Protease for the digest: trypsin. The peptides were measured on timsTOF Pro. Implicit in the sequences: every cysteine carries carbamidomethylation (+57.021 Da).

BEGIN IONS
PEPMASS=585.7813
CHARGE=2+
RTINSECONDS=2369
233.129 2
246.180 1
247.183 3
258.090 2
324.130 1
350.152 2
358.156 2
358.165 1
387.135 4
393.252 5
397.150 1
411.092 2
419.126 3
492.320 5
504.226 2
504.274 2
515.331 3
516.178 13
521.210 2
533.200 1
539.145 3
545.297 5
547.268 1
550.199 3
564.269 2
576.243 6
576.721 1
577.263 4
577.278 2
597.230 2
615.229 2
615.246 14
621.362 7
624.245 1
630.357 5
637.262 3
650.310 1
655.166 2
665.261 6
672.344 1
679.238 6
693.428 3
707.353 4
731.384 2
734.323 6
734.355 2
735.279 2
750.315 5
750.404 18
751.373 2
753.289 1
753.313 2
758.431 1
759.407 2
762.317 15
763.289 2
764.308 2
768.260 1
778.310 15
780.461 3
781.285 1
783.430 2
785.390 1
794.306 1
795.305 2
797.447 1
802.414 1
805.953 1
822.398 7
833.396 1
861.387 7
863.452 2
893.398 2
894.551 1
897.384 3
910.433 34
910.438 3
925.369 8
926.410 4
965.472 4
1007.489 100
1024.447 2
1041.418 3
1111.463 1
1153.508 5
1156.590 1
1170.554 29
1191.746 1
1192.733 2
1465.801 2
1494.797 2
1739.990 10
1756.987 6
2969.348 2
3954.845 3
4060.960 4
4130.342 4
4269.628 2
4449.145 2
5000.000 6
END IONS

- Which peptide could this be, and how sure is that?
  {"YPCEEVFVK": "99%"}

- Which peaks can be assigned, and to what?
  1007.489 y8, 910.433 y7, 1170.554 precursor, 750.404 y6, 762.317 int(PCEEVF), 778.310 b6, 615.246 int(PCEEV), 516.178 int(PCEE), 925.369 b7, 621.362 y5, 679.238 b5, 492.320 y4, 393.252 y3, 750.315 a6, 577.263 precursor-NH3++, 387.135 int(PCE), 897.384 a7, 419.126 int(CEE), 550.199 b4, 258.090 int(PC), 1024.447 b8, 233.129 a2, 358.165 int(EEV), 246.180 y2

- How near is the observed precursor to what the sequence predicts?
  Calculation gives m/z 585.7786, hence an error of +4.6 ppm.

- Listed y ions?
  y2, y3, y4, y5, y6, y7 and y8.

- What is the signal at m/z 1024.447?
  The peak at m/z 1024.447 is assigned to b8, which represents the first 8 residues (YPCEEVFV), charge 1+.